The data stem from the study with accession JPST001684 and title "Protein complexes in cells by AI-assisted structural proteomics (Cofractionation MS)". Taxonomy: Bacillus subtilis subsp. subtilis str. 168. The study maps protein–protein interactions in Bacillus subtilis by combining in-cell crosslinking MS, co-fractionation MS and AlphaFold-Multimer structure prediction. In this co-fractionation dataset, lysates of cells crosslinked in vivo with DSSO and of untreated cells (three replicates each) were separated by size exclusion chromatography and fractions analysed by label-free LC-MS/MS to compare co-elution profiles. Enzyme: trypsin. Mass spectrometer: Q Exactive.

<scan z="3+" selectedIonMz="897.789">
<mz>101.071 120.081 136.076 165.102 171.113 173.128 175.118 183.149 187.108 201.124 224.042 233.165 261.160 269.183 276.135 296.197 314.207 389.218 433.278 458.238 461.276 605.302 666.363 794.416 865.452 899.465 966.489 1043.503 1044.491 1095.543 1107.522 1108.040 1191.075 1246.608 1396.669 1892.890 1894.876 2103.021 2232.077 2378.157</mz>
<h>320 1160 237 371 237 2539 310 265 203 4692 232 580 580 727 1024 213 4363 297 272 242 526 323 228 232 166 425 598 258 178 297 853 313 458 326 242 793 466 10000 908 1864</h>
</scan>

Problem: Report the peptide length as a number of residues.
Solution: The peptide is 23 residues long.

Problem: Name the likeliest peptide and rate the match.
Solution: SLLFQPLPERDHYETAQGLSFSR [99%]

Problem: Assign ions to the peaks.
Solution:
  101.071 immonium Q
  120.081 immonium F
  136.076 immonium Y
  171.113 internal GL
  173.128 a2
  175.118 y1
  201.124 b2
  233.165 internal LF-CO
  261.160 internal LF
  276.135 internal FQ
  296.197 b3-H2O
  314.207 b3
  389.218 internal LFQ
  433.278 a4
  461.276 b4
  666.363 y6
  794.416 y7
  865.452 y8
  1043.503 y18-NH3²⁺
  1095.543 y10
  1892.890 y16
  2103.021 y18
  2378.157 y20